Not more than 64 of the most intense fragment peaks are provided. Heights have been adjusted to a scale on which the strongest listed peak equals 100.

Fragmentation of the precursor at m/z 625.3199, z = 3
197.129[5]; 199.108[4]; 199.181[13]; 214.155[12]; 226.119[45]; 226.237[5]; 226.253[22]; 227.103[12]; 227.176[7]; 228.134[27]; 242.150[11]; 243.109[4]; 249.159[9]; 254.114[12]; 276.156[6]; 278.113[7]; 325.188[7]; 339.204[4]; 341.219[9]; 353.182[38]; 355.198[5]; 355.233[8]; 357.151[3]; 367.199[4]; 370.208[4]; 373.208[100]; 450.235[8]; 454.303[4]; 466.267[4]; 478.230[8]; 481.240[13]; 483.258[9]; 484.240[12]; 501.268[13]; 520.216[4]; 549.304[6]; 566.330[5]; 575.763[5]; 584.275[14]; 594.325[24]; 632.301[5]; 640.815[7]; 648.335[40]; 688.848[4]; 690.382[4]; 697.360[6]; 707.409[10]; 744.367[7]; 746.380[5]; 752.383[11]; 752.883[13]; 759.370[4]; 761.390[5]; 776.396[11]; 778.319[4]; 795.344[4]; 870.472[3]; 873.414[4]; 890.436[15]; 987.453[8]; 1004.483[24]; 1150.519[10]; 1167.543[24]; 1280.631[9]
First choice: N[Ammonia-loss]GVVQLIYNNQFQPEK
Assignment confidence: 0.65
Not ruled out: NGVVQ[Ammonia-loss]LIYNNQFQPEK 0.05
The doubt is over which residue is modified.
Assignments (top candidate): 199.108 internal PE-CO | 199.181 internal LI-CO | 214.155 internal QL-CO | 226.119 a3 | 227.103 internal PE | 227.176 internal LI | 228.134 internal VQ | 242.150 internal QL | 243.109 internal NQ | 254.114 b3 | 276.156 y2 | 278.113 internal YN | 325.188 a4 | 341.219 internal VQL | 353.182 b4 | 355.198 y3-H2O | 355.233 internal QLI | 357.151 internal NNQ | 373.208 y3 | 454.303 internal VQLI | 481.240 b5 | 483.258 y4-H2O | 484.240 y4-NH3 | 501.268 y4 | 520.216 internal YNNQ | 566.330 a6 | 575.763 y9-NH3^2 | 584.275 y9^2 | 594.325 b6 | 632.301 y10-NH3^2 | 640.815 y10^2 | 648.335 y5 | 688.848 y11-NH3^2 | 690.382 b7-NH3 | 697.360 y11^2 | 707.409 b7 | 752.383 y12-H2O^2 | 752.883 y12-H2O^2 M+1 | 759.370 y6-NH3 | 761.390 y12^2 | 776.396 y6 | 870.472 b8 | 873.414 y7-NH3 | 890.436 y7 | 987.453 y8-NH3 | 1004.483 y8 | 1150.519 y9-NH3 | 1167.543 y9 | 1280.631 y10

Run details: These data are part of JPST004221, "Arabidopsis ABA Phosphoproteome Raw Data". The sample was obtained from Arabidopsis thaliana. The digest was prepared with trypsin. MS2 spectra: HCD, acquired on Q Exactive.